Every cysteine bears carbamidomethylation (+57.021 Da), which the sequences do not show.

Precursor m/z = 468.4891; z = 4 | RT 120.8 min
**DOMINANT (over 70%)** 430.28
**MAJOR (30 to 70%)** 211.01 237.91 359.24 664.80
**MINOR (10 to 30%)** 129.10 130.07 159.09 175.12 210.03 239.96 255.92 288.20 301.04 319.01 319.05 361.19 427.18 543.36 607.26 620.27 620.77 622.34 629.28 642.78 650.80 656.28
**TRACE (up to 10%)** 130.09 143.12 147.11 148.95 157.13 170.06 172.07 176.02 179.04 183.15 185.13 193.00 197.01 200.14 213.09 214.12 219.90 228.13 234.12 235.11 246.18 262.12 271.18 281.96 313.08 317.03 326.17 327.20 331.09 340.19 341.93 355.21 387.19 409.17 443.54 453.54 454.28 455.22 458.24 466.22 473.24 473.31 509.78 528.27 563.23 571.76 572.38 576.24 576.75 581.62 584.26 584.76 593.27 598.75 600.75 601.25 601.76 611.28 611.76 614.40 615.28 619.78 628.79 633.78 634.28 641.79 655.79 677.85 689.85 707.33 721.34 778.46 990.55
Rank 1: KGDTALADQFTAAIAAIR and a calcium ion in place of two protons (+37.947 Da), position not fixed by the fragments (uncertain)
Observed mass: 1869.927 Da
Peak annotations: y1 at 175.12, y2-NH3 at 271.18, y2 at 288.20, internal AAIA at 327.20, y3 at 359.24, y4 at 430.28, b5-H2O at 455.22, b5 at 473.24, y5 at 543.36, b11-H2O++ at 584.76, y6 at 614.40, b12-H2O++ at 620.27, b12-NH3++ at 620.77, b12++ at 629.28, b13-H2O++ at 655.79, b13-NH3++ at 656.28, b13++ at 664.80, b14++ at 721.34

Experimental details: Protease: trypsin. Source instrument: Q Exactive.